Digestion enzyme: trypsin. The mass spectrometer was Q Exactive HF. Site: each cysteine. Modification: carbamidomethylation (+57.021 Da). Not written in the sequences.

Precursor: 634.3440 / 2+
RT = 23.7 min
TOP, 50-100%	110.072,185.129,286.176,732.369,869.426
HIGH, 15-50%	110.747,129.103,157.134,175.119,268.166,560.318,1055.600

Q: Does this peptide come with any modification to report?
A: None to report.

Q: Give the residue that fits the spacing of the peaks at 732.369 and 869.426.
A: The residue matching the gap of 137.057 is histidine (H), residue mass 137.059.

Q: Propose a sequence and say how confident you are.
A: ALTIHGDGLQSR, 99%

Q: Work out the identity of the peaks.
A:
732.369  y7+
869.426  y8+
110.072  immonium H
286.176  b3+
185.129  b2+
175.119  y1+
560.318  y5+
268.166  b3-H2O+
157.134  a2+

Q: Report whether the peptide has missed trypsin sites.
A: None present.

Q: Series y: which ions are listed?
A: y1, y5, y7 and y8.

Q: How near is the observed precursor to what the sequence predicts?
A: That is an error of +4.3 ppm, since the calculated m/z is 634.3413.

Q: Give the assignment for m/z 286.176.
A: m/z 286.176, ion b3+, the first 3 residues (ALT), charge 1+.